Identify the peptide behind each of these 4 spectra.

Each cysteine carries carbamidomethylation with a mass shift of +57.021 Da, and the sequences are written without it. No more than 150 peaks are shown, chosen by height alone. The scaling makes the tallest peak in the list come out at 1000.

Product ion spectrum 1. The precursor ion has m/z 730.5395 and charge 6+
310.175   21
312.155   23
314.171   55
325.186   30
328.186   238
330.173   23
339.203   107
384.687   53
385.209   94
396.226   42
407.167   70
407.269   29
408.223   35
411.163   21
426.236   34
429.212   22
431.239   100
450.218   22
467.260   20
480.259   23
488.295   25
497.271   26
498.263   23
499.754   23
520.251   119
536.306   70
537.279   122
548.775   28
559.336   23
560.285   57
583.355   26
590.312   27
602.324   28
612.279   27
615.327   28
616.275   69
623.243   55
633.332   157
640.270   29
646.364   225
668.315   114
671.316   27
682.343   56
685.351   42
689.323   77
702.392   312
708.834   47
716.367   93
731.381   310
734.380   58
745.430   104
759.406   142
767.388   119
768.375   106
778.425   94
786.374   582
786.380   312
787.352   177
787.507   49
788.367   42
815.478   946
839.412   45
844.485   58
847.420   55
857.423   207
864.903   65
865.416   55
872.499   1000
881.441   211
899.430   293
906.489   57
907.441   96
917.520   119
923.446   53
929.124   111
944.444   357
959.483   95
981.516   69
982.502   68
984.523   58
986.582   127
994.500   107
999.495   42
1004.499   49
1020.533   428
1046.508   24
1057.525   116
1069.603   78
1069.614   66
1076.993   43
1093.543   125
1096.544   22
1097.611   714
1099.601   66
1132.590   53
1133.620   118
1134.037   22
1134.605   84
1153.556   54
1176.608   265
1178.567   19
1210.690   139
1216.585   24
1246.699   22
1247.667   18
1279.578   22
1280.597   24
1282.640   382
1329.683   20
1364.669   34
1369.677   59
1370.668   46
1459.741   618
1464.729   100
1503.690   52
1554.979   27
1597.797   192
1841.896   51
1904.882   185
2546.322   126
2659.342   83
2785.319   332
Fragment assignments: 431.24 is y3 +FHK, 560.29 is y4 +E, 689.32 is y5 +E, 786.38 is y6 +P, 857.42 is y7 +A, 429.21 is y7 2+, 944.44 is y8 +S, 1057.53 is y9 +I, 1282.64 is y11 +PQ, 1369.68 is y12 +S, 685.35 is y12 2+, 1904.88 is y17, 1076.99 is y19 2+ +TF, 839.41 is y22 3+ +HLI, 702.39 is b6, 815.48 is b7 +L, 872.50 is b8 +G, 1097.61 is b10 +PQ, 1210.69 is b11 +I, 671.32 is y5-H2O, 768.38 is y6-H2O, 384.69 is y6-H2O 2+, 1069.61 is a10, 314.17 is int. AEL, 325.19 is int. LPN, 339.20 is int. PQI, 385.21 is int. IAAE, 396.23 is int. LGPQ, 411.16 is int. EGHS, 426.24 is int. SPQI, 497.27 is int. PQISA, 623.24 is int. PDEGHS, 640.27 is int. PEEFH
Peptide call: LGRFDLLGPQIAAELPNGHLITFPDEGHSPQISAPEEFHK (prob. 0.90)
Formula: C199H301N53O59
Calculated monoisotopic mass: 4377.2182 Da
Bond coverage: 17 of 39
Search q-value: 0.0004
Measured neutral mass: 4377.193 Da

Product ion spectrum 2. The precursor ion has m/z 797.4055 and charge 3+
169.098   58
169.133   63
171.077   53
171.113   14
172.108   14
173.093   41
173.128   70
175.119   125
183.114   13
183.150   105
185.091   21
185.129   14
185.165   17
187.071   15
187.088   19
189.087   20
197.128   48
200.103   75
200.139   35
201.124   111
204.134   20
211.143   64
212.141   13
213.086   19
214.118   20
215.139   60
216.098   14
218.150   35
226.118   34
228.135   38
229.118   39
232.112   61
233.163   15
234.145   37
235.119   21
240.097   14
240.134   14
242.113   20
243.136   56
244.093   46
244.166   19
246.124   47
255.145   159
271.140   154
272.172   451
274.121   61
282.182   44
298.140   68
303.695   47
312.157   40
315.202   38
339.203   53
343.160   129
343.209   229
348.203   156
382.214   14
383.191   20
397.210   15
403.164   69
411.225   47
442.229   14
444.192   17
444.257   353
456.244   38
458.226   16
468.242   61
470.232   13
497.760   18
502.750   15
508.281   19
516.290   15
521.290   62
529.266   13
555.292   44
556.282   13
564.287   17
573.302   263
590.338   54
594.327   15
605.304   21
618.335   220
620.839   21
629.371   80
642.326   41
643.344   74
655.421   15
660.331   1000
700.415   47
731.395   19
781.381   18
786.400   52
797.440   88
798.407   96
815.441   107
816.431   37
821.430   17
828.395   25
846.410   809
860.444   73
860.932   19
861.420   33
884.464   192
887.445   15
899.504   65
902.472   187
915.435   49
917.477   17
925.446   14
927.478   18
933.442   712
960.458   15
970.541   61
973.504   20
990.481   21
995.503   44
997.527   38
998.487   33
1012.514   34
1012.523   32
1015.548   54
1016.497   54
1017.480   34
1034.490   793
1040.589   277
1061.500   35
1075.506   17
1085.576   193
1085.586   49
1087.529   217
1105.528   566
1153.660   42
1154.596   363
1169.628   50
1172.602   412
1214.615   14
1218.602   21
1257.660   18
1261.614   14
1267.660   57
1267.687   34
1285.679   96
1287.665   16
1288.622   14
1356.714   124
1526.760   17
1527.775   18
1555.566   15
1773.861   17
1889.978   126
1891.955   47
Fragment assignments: 175.12 is y1 +R, 272.17 is y2 +P, 343.21 is y3 +A, 172.11 is y3 2+, 444.26 is y4 +T, 573.30 is y5 +E, 660.33 is y6 +S, 846.41 is y7 +W, 933.44 is y8 +S, 1034.49 is y9 +T, 1105.53 is y10 +A, 1218.60 is y11 +L, 271.14 is b3 +AAQ, 618.34 is b6 +PIH, 899.50 is b9 +PAL, 970.54 is b10 +A, 1085.58 is b11 +D, 1172.60 is b12 +S, 1285.68 is b13 +L, 643.34 is b13 2+, 1356.71 is b14 +A, 255.15 is y2-NH3, 214.12 is y4-NH3 2+, 555.29 is y5-H2O, 642.33 is y6-H2O, 828.40 is y7-H2O, 915.44 is y8-H2O, 1288.62 is y12-NH3, 1154.60 is b12-H2O, 1267.69 is b13-H2O, 1527.78 is b16-NH3, 590.34 is a6, 169.10 is int. PA, 171.08 is int. TS-H2O, 173.09 is int. AT, 173.13 is int. SL-CO, 183.11 is int. SL-H2O, 183.15 is int. PI-CO, 185.13 is int. AL, 187.07 is int. AD, 189.09 is int. TS, 200.10 is int. AQ, 201.12 is int. SL, 211.14 is int. PI, 226.12 is int. QP, 235.12 is int. HP, 282.18 is int. PAL, 339.20 is int. QPI, 348.20 is int. PIH, 403.16 is int. WSE, 468.24 is int. PALAD, 516.29 is int. PIHPA
Peptide call: AAQPIHPALADSLATSWSETAPR (prob. 0.99)
Formula: C105H164N30O34
Calculated monoisotopic mass: 2389.2026 Da
Bond coverage: 16 of 22
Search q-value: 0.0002
Measured neutral mass: 2389.195 Da

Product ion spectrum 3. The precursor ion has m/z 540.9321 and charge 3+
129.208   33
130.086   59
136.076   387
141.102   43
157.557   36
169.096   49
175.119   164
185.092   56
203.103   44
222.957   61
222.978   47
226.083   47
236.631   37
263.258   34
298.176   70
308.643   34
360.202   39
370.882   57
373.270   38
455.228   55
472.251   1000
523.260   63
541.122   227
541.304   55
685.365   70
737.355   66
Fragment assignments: 175.12 is y1 +R, 472.25 is y4 +PAE, 236.63 is y4 2+, 685.37 is y6 +NV, 203.10 is b2 +TT, 455.23 is y4-NH3, 185.09 is b2-H2O, 298.18 is b3-H2O, 141.10 is int. PA-CO, 169.10 is int. PA, 136.08 is imm Y
Peptide call: TTLAGEAYENVPAER (prob. 0.90)
Formula: C69H109N19O26
Calculated monoisotopic mass: 1619.7791 Da
Bond coverage: 4 of 14
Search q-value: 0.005
Measured neutral mass: 1619.774 Da

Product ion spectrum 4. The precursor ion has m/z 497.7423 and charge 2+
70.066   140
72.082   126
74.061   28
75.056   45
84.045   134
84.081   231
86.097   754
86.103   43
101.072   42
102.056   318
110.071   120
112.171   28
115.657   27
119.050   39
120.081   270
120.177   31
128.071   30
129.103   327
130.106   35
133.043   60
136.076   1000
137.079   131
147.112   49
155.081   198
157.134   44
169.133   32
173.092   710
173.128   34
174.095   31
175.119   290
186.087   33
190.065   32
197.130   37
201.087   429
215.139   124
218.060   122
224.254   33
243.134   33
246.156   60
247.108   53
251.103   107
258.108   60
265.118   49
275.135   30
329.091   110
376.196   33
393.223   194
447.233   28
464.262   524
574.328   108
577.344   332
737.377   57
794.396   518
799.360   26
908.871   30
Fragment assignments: 175.12 is y1 +R, 246.16 is y2 +A, 393.22 is y3 +F, 464.26 is y4 +A, 577.34 is y5 +I, 737.38 is y6 +C, 794.40 is y7 +G, 201.09 is b2 +AE, 258.11 is b3 +G, 376.20 is y3-NH3, 447.23 is y4-NH3, 173.09 is a2, 190.07 is int. GC-CO, 218.06 is int. GC, 84.05 is imm E-H2O, 86.10 is imm L/I, 102.06 is imm E, 120.08 is imm F, 133.04 is imm C(cam), 174.10 is a2 13C
Peptide call: AEGCIAFAR (prob. 0.99)
Formula: C42H67N13O13S
Calculated monoisotopic mass: 993.4702 Da
Bond coverage: 7 of 8
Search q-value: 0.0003
Measured neutral mass: 993.470 Da

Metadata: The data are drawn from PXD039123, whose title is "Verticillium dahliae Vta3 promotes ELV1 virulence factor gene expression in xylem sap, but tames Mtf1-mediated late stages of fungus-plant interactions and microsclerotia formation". The sample originates from Verticillium dahliae JR2. The study examines how the transcription factor Vta3 of the tomato wilt fungus Verticillium dahliae controls virulence genes and the regulator Mtf1. For proteomics, GFP-Trap pull-downs from the wild type, a free-GFP strain and a Vta3-GFP strain tested whether Mtf1 co-purifies with Vta3. Enzymatic digestion was performed using trypsin. MS used: Q Exactive HF. Fragment m/z values are singly charged equivalents where a charge could be assigned, and as recorded otherwise.